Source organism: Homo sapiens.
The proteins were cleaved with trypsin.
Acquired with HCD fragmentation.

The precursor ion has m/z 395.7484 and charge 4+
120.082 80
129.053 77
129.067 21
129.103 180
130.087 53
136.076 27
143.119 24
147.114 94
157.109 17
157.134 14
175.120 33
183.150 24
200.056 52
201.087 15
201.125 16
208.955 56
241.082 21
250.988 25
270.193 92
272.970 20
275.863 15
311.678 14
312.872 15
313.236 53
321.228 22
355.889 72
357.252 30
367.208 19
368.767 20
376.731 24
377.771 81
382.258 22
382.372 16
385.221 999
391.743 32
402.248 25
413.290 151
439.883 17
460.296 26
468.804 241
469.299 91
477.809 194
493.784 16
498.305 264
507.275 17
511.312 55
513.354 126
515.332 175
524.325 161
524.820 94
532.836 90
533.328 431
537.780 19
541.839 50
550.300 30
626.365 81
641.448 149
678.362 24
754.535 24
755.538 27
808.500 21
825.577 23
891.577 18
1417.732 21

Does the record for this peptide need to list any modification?
No.

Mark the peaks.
[(147.114, "y1"), (357.252, "y3"), (513.354, "y4"), (641.448, "y5"), (321.228, "y5++"), (754.535, "y6"), (377.771, "y6++"), (825.577, "y7"), (413.290, "y7++"), (275.863, "y7+++"), (477.809, "y8++"), (541.839, "y9++"), (270.193, "b2"), (385.221, "b3"), (498.305, "b4"), (626.365, "b5"), (129.103, "y1-H2O"), (130.087, "y1-NH3"), (468.804, "y8-H2O++"), (469.299, "y8-NH3++"), (532.836, "y9-H2O++"), (533.328, "y9-NH3++"), (367.208, "b3-H2O"), (201.087, "int EA"), (382.258, "int KRP")]

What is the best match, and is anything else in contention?
RLDIQEALKRPIK
Assignment confidence: 99%

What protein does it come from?
SWI/SNF-related matrix-associated actin-dependent regulator of chromatin subfamily D member 1 (SMARCD1, Q96GM5), residues 165 to 177.